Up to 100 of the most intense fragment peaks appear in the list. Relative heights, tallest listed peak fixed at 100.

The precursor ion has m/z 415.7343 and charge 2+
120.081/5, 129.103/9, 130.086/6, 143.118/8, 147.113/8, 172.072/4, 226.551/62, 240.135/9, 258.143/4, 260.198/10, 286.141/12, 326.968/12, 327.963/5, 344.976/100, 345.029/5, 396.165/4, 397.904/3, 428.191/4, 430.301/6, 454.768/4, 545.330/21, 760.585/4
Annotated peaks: y1-H2O 129.10; y1-NH3 130.09; y1 147.11; a3 258.14; y2 260.20; b3 286.14; y4 430.30; y5 545.33
Candidate: DGIDGLLK 0.98
Monoisotopic mass: 829.4545 Da; Bonds covered: 4 of 7; Order taken from the database: D1-I3, G5-L6

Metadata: Derived from Fomitopsis pinicola. Digestion enzyme: trypsin. Instrument of acquisition: Orbitrap Exploris 480.